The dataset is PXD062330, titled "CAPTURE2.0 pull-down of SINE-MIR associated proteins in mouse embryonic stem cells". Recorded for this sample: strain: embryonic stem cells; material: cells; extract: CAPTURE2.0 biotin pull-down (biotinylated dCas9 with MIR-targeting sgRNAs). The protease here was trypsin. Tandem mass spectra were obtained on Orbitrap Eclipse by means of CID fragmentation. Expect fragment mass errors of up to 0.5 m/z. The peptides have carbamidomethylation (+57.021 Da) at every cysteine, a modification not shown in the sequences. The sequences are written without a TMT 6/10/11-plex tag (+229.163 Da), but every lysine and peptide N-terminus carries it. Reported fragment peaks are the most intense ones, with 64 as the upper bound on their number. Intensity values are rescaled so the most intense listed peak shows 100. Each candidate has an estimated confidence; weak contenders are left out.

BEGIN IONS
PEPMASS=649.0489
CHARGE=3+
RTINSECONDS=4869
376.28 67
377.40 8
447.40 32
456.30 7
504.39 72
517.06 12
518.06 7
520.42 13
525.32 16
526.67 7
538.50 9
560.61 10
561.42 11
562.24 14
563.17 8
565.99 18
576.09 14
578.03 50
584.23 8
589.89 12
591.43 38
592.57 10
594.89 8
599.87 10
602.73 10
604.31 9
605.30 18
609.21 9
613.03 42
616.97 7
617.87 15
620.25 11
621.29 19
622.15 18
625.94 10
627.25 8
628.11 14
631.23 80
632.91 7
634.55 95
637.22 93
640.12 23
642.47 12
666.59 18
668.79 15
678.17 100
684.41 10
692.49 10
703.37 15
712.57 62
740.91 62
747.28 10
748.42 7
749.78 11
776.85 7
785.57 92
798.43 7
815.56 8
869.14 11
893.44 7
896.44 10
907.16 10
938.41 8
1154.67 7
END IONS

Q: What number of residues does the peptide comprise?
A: 14 residues.

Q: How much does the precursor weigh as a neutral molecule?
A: By the relation M = (m/z − 1.00728) × 3, M is 1944.125 Da.

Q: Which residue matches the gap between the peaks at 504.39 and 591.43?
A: The peaks are 87.04 apart, matching serine (S) with residue mass 87.03.

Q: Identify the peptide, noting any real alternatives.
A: IDLLNLQDLSSGAK
Probability: 99%

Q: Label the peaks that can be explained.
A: y1 at 376.28 | y1 M+1 at 377.40 | y2 at 447.40 | b6++ at 456.30 | y3 at 504.39 | b7++ at 520.42 | b8++ at 578.03 | y4 at 591.43 | y4 M+1 at 592.57 | y10++ at 631.23 | b9++ at 634.55 | b10++ at 678.17 | b4 at 684.41 | b11-H2O++ at 712.57 | b12-H2O++ at 740.91 | b13++ at 785.57 | b5 at 798.43 | b8 at 1154.67

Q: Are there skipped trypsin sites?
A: No, none.

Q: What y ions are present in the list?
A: y1, y2, y3, y4 and y10.

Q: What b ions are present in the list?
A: b4, b5, b6, b7, b8, b9, b10 and b13.

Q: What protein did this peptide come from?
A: Kinesin-like protein KIF20B (Kif20b, Q80WE4), residues 957 to 970.